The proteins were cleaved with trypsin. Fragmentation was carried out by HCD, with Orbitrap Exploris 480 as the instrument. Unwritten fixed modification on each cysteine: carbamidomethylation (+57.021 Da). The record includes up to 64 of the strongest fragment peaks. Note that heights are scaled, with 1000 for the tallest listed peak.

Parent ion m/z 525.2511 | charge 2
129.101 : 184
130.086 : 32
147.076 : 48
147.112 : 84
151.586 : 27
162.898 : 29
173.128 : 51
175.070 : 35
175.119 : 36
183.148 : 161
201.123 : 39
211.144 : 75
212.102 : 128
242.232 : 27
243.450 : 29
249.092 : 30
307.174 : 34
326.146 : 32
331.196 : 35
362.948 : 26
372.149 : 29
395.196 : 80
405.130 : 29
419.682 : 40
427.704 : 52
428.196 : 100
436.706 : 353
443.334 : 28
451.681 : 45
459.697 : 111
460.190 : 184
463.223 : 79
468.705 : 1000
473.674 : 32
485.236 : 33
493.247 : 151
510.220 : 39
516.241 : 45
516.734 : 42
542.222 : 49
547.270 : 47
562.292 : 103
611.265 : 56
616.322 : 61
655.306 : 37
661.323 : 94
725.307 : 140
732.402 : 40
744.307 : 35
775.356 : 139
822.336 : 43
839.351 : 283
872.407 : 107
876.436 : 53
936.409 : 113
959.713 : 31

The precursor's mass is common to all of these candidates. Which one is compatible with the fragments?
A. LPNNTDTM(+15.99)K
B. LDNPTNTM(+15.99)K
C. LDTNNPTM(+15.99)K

Select A (LPNNTDTM(+15.99)K). The counts of b and y ions that match are 10 for A, 5 for B and 5 for C.

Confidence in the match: 0.99
Fragment annotation:
147.112  y1
395.196  y3
510.220  y4
611.265  y5
725.307  y6
839.351  y7
936.409  y8
468.705  y8^2+
211.144  b2
655.306  b6
129.101  y1-18
130.086  y1-17
331.196  y3-64
547.270  y5-64
775.356  y7-64
822.336  y7-17
872.407  y8-64
436.706  y8-64^2+
459.697  y8-18^2+
460.190  y8-17^2+
307.174  b3-18
183.148  a2
493.247  prec-64^2+
516.241  prec-18^2+
516.734  prec-17^2+
212.102  internal PN
326.146  internal PNN
542.222  internal PNNTD